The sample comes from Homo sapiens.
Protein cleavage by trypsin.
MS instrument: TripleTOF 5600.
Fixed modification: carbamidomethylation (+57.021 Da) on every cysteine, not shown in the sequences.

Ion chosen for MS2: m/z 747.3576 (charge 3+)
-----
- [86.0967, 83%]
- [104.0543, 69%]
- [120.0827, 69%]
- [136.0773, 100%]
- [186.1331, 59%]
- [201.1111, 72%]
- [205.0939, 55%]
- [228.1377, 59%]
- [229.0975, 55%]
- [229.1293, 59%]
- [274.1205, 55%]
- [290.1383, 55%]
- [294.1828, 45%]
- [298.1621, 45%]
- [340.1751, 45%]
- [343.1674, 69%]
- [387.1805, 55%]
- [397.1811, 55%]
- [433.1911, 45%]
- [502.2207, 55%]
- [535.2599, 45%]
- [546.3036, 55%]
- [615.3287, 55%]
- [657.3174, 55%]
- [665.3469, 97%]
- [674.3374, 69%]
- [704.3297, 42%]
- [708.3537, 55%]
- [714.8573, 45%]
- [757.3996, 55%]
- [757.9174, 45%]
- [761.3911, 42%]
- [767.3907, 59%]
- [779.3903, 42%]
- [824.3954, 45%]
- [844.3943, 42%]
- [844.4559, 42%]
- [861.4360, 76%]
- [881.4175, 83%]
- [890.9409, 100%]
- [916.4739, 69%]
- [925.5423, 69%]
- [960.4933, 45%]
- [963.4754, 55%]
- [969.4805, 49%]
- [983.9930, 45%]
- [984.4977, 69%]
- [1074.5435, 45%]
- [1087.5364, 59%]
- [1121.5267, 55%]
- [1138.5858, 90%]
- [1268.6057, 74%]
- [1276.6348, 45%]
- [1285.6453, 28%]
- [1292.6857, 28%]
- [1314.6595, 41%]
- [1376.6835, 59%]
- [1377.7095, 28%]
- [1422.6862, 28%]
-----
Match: AAMWSGLFTHLTESWNNFK
Est. probability: 90%
Elemental formula: C104H146N26O28S; Calculated monoisotopic mass: 2239.0521 Da; Matched intensity: 21%; Bond coverage: 5 of 18; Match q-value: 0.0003; Taxon: Homo sapiens
Marked peaks: immonium L/I 86.10; immonium M 104.05; immonium F 120.08; b3 274.12; y2 294.18; y5 708.35; y15^2 890.94; y16^2 983.99; y16^2 iso1 984.50; y9-17 1121.53; y11 1376.68